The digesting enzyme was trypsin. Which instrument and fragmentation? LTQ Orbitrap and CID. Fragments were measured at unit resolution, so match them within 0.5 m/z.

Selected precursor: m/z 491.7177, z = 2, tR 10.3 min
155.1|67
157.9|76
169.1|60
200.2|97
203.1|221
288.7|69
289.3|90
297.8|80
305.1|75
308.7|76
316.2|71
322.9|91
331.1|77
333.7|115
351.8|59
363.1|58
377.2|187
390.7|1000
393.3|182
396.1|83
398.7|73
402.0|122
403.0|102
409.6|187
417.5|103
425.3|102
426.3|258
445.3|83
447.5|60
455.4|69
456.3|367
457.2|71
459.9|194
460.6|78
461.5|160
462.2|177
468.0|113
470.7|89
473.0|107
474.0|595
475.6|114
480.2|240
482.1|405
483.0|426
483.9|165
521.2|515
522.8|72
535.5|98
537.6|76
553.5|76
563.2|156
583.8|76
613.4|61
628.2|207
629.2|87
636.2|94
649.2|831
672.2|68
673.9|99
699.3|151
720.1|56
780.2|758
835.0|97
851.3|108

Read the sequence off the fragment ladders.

Precursor m/z 491.7177 at 2+ works out to 981.421 Da neutral mass.

y series | from C-terminus | start H2O + H+ (19.018):
y 393.3: +374.3 = a gap, left open
y 521.2: +127.9 = K/Q
y 649.2: +128.0 = K/Q
y 780.2: +131.0 = M
y 851.3: +71.1 = A
Subtract the last y ion from the whole peptide (MH+): 131.1 = M

b series, read from the N-terminus, beginning at a proton (1.007):
b2 203.1: +202.1 = a gap that could be A + M, or D + S, or T + T
b4 462.2: +259.1 = a gap that could be C(+57.02) + V, or K/Q + M

The steps fix MAM(K/Q)(K/Q)<gap 374.3>, where a mass stands for residues that they leave open.

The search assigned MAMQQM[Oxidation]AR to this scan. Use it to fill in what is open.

374.3 = M[Oxidation]AR (calculated 374.174)
The whole peptide comes to 981.419 Da, against 981.421 measured.

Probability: 99%
Labelled peaks:
  393.3 y3
  521.2 y4
  649.2 y5
  780.2 y6
  390.7 y6^2
  851.3 y7
  426.3 y7^2
  203.1 b2
  462.2 b4
  157.9 y1-NH3
  720.1 b6-NH3
  483.0 p-H2O^2